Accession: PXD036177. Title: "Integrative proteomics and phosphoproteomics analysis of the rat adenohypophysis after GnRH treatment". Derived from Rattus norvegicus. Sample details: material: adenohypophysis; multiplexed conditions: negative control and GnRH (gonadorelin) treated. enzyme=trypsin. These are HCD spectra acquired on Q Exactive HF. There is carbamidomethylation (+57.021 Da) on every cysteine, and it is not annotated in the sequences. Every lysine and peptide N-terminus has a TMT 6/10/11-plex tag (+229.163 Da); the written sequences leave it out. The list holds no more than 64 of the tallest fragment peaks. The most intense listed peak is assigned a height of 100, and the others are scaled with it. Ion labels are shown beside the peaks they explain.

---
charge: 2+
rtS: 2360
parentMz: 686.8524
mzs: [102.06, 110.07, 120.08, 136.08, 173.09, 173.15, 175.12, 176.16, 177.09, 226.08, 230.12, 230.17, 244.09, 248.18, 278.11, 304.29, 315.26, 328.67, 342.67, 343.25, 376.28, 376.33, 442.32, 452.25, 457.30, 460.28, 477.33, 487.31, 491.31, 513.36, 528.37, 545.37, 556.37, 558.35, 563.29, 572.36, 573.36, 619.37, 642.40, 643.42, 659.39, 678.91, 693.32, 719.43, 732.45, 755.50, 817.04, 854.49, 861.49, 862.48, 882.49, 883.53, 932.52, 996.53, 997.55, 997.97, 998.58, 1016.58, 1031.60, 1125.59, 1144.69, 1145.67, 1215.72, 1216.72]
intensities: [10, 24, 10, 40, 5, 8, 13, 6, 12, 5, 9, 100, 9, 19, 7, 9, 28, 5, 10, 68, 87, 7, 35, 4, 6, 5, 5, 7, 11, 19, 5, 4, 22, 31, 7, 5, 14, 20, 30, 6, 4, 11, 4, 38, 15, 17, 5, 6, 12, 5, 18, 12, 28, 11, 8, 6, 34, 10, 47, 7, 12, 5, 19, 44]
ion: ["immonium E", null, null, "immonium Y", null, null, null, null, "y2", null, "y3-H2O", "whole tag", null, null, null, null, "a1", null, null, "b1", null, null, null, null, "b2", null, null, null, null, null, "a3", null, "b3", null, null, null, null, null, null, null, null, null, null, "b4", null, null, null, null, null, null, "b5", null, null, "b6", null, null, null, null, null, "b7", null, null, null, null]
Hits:
- INVYYNEATG | 0.99
Theoretical neutral mass: 1371.6873 Da; Error: +2.1 ppm; Matched intensity: 34%; Backbone bonds with an ion: 8 of 9; Precursor neutral mass: 1371.690 Da; Cleavage: one end was not made by the enzyme; Order not shown by the fragments: T9-G10